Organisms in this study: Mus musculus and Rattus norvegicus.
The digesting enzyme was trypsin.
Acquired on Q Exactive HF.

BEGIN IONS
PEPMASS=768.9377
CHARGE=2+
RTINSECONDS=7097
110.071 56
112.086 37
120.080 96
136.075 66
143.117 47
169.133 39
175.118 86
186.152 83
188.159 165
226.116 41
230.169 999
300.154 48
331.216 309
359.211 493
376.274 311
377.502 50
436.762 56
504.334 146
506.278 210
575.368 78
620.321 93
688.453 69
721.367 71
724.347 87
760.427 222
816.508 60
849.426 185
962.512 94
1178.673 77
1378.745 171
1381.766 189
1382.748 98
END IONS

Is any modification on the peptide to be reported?
Yes, it has a TMT 6/10/11-plex tag on the N-terminus and a TMT 6/10/11-plex tag on K9.

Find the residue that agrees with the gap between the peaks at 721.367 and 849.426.
The two peaks differ by 128.059; this matches glutamine (Q), residue mass 128.059.

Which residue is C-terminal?
K = lysine.

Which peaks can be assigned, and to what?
{"y(1) +K[+229.1629]": 376.274, "y(2) +Q": 504.334, "y(3) +A": 575.368, "y(4) +L": 688.453, "y(5) +Q": 816.508, "y(8) +FNT": 1178.673, "b(1) +[+229.1629]-E": 359.211, "b(2) +F": 506.278, "b(3) +N": 620.321, "b(4) +T": 721.367, "b(5) +Q": 849.426, "b(6) +L": 962.512, "a(1)": 331.216, "precursor-NH3^2": 760.427, "immonium F": 120.080, "tag ion": 230.169}

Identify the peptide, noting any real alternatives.
- [+229.1629]-EFNTQLAQK[+229.1629], probability 0.99

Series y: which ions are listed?
y1, y2, y3, y4, y5 and y8.